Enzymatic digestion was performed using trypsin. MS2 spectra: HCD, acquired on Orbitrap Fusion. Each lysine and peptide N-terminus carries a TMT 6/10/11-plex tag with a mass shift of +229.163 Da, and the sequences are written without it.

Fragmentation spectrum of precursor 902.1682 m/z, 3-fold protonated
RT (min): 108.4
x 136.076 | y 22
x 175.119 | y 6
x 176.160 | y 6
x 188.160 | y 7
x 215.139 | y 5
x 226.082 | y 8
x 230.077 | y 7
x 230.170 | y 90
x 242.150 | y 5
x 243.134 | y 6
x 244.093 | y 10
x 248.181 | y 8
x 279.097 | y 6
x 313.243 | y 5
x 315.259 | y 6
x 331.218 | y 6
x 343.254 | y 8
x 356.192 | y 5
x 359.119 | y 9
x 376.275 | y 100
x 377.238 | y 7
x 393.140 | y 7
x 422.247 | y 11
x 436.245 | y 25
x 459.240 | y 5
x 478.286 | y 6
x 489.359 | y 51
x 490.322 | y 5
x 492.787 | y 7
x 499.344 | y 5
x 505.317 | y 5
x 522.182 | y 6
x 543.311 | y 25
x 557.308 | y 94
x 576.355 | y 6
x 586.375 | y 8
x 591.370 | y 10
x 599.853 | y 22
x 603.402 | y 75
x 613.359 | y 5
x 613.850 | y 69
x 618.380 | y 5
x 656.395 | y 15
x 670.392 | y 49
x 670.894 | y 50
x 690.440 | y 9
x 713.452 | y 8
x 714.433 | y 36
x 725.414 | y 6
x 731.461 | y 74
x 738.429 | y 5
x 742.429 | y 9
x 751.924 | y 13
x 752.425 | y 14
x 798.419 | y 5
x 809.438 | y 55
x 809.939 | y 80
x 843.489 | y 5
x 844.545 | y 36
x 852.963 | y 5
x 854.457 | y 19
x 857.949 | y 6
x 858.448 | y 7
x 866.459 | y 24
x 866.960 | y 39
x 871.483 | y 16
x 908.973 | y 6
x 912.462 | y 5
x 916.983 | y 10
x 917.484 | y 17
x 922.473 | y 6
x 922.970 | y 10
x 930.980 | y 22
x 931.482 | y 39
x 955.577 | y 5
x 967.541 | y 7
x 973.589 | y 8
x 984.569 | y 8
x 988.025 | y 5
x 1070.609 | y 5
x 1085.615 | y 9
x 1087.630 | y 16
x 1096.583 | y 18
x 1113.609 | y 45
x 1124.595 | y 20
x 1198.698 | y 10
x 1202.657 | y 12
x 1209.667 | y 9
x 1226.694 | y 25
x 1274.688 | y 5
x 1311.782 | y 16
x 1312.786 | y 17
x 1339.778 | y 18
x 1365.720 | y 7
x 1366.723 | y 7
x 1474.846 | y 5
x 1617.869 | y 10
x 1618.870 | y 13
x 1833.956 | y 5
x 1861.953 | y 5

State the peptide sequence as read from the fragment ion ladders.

Precursor: m/z 902.1682; charge: 3+; neutral mass: 2703.483 Da.

Take water plus a proton (19.018) as the start and read the y series from the C-terminus:
y1 376.275: +357.257 = K(+229.16)
y2 489.359: +113.084 = L/I
y3 603.402: +114.043 = N
y4 731.461: +128.059 = Q
y5 844.545: +113.084 = L/I
y6 973.589: +129.044 = E
y7 1087.630: +114.041 = N
y8 1202.657: +115.027 = D
y9 1365.720: +163.063 = Y
Subtract the last y ion from the whole peptide (MH+): 1338.77 = an unresolved gap

b ladder from the N-terminus, baseline proton = 1.007:
b1 343.254: +342.247 = L/I with the terminal +229.16
b(n) 871.483: +528.229 = an unresolved gap
b(n) 984.569: +113.086 = L/I
b(n) 1113.609: +129.040 = E
b(n) 1226.694: +113.085 = L/I
b(n) 1339.778: +113.084 = L/I
b(n) 1617.869: +278.091 = perhaps D + Y, or F + M, or M + M(+15.99) (order unknown)

From these steps alone: L[528.229 Da]LELLYDNELQNLK. Leu and Ile weigh the same, so both are written L.

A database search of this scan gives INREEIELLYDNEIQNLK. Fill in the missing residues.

528.229 = NREE (calculated 528.229)
The peptide's calculated mass is 2703.485 Da.

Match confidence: 99%
Labelled peaks:
immonium Y: 136.076
internal EI-28: 215.139
internal NE-18: 226.082
internal DN: 230.077
whole tag: 230.170
internal IQ: 242.150
internal EI: 243.134
internal NE: 244.093
internal YD: 279.097
a1: 315.259
b1: 343.254
internal IQN: 356.192
internal DNE: 359.119
y1: 376.275
internal YDN: 393.140
b5(2+): 436.245
y2: 489.359
b6(2+): 492.787
internal YDNE: 522.182
b7(2+): 557.308
y3-17: 586.375
y3: 603.402
b8(2+): 613.850
b9(2+): 670.392
b9(2+)+i: 670.894
y4-18: 713.452
y4-17: 714.433
b4-17: 725.414
y4: 731.461
b10(2+): 751.924
b10(2+)+i: 752.425
b11(2+): 809.438
b11(2+)+i: 809.939
a5: 843.489
y5: 844.545
b5-17: 854.457
b12-17(2+): 857.949
b12-17(2+)+i: 858.448
b12(2+): 866.459
b12(2+)+i: 866.960
b5: 871.483
b13-17(2+): 922.473
b13-17(2+)+i: 922.970
b13(2+): 930.980
b13(2+)+i: 931.482
y6-18: 955.577
b6-17: 967.541
y6: 973.589
b6: 984.569
y7-17: 1070.609
a7: 1085.615
y7: 1087.630
b7-17: 1096.583
b7: 1113.609
y16(2+): 1124.595
a8: 1198.698
y8: 1202.657
b8-17: 1209.667
b8: 1226.694
a9: 1311.782
a9+i: 1312.786
b9: 1339.778
y9: 1365.720
y9+i: 1366.723
b11: 1617.869
b11+i: 1618.870